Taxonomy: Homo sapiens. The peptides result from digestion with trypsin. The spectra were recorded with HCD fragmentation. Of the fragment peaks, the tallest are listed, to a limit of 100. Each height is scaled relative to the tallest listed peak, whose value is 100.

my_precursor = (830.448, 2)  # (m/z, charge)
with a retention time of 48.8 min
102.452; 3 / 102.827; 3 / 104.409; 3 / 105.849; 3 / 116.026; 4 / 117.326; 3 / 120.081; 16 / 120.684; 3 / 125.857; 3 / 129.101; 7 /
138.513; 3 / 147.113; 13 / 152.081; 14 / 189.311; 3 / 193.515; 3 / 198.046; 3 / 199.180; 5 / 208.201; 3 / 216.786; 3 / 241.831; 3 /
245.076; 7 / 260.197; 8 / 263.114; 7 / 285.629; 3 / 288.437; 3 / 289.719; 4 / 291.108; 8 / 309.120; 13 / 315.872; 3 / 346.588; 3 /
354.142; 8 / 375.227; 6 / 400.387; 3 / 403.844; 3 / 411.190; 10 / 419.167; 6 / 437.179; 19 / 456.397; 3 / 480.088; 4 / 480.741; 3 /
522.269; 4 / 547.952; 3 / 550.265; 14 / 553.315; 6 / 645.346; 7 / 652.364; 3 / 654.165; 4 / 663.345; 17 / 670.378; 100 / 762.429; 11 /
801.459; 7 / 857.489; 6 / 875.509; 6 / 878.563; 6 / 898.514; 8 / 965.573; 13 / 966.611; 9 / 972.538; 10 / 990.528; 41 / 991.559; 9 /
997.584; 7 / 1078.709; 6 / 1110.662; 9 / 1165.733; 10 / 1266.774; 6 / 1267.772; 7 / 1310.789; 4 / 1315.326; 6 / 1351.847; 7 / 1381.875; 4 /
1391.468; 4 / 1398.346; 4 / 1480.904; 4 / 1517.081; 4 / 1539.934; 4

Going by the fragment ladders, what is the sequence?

The uncharged mass of the precursor at m/z 830.448 (2+) is 1658.881 Da.

y ladder from the C-terminus, baseline water + proton = 19.018:
y1 147.113: +128.095 = K
y2 260.197: +113.084 = L/I
y3 375.227: +115.030 = D
y? 670.378: +295.151 = a gap, left open
MH+ minus the last y ion: 989.51 = a gap, left open

In the b series, reading runs from the N-terminus and begins at a proton (1.007):
b? 309.120: +308.113 = a gap, left open
b? 437.179: +128.059 = Q
b? 550.265: +113.086 = L/I
b? 663.345: +113.080 = L/I
b? 762.429: +99.084 = V
b? 875.509: +113.080 = L/I
b? 990.528: +115.019 = D

These singly charged ions give only part of the sequence: (308.113 Da)QLLVLD(295.151 Da)DLK. L stands for leucine or isoleucine, which have the same mass.

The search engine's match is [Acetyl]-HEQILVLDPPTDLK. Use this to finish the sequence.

[Acetyl]-HE weighs 308.112, for the gap of 308.113.
PPT weighs 295.153, for the gap of 295.151.
Calculated mass 1658.888 Da; observed 1658.881 Da.

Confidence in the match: confident, 99%
Peak assignments: 147.11 = y_1+; 260.20 = y_2+; 375.23 = y_3+; 670.38 = y_6+; 1110.66 = y_10+; 309.12 = b_2+; 437.18 = b_3+; 550.27 = b_4+; 663.35 = b_5+; 762.43 = b_6+; 875.51 = b_7+; 990.53 = b_8+; 129.10 = y_1-H2O+; 652.36 = y_6-H2O+; 291.11 = b_2-H2O+; 419.17 = b_3-H2O+; 645.35 = b_5-H2O+; 857.49 = b_7-H2O+; 152.08 = a_1+; 522.27 = a_4+; 411.19 = DPPT internal